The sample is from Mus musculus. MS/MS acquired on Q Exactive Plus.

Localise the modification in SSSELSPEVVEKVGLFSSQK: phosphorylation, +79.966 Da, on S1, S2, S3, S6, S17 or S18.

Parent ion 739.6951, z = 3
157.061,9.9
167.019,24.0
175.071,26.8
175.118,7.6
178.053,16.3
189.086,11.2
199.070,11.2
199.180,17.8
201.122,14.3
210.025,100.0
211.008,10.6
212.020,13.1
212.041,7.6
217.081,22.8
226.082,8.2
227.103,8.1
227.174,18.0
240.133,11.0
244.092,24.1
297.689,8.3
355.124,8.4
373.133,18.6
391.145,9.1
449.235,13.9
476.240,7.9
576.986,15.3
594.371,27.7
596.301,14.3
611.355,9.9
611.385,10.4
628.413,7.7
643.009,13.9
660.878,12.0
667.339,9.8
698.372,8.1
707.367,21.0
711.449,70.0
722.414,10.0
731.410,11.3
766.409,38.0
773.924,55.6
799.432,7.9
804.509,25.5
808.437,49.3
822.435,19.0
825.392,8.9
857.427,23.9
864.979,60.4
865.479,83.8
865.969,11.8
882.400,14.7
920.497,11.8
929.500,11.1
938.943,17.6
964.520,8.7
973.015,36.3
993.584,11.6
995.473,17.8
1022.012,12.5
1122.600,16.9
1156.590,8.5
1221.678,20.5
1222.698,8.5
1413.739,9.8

The site is S6, and the peptide is written SSSELS[Phospho]PEVVEKVGLFSSQK. Putting the modification on S6 matches b4 at 391.145 and y15++ at 857.427; putting it on S3 does not. Ion evidence (b2 at 175.071, y15++ at 857.427 and y18++ at 1022.012) fits S6, not S2. Take b2 at 175.071, y15++ at 857.427 and y18++ at 1022.012: this evidence fits S6 and not S1.

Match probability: 99%
Peaks accounted for: 157.061 is b2-H2O | 175.071 is b2 | 189.086 is internal SE-CO | 199.070 is internal SE-H2O | 217.081 is internal SE | 227.103 is internal PE | 244.092 is b3-H2O | 373.133 is b4-H2O | 391.145 is b4 | 449.235 is y4 | 596.301 is y5 | 611.355 is y11++ | 660.878 is y12++ | 766.409 is y7 | 773.924 is y14++ | 808.437 is y15-H3PO4++ | 857.427 is y15++ | 864.979 is y16-H3PO4++ | 865.479 is y8 | 929.500 is y17-H3PO4++ | 973.015 is y18-H3PO4++ | 993.584 is y9 | 1022.012 is y18++ | 1122.600 is y10 | 1221.678 is y11 | 1222.698 is y11 M+1